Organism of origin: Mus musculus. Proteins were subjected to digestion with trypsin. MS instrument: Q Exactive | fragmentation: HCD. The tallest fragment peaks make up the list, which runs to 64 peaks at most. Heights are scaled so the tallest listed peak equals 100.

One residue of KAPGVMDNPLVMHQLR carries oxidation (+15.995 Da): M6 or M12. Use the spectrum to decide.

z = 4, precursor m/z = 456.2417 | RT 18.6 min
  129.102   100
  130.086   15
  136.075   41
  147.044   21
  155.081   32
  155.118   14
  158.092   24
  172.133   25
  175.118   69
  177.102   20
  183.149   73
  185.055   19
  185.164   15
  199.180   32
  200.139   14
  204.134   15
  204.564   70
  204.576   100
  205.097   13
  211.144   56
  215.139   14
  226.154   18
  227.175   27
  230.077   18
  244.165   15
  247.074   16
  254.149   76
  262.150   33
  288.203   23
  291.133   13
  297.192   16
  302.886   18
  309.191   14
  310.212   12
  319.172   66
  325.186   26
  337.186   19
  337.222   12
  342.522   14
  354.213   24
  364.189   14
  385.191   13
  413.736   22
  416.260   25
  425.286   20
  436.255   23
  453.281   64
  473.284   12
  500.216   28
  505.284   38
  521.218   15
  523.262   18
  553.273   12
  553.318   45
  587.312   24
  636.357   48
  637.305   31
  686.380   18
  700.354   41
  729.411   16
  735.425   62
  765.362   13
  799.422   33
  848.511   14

Checked against y8++ at 505.284, y5 at 700.354 and y6 at 799.422: M12 fits, no fit for M6. The modification lies on M12, hence KAPGVMDNPLVM(ox)HQLR.

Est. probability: 99%
Ion assignments: 175.12 is y1, 288.20 is y2, 416.26 is y3, 553.32 is y4, 700.35 is y5, 799.42 is y6, 505.28 is y8++, 200.14 is b2, 297.19 is b3, 354.21 is b4, 453.28 is b5, 158.09 is y1-NH3, 636.36 is y5-CH4SO, 735.43 is y6-CH4SO, 848.51 is y7-CH4SO, 473.28 is y8-CH4SO++, 436.26 is b5-NH3, 425.29 is a5, 254.15 is internal PGV, 310.21 is internal PLV, 325.19 is internal NPL, 385.19 is internal PGVM, 500.22 is internal PGVMD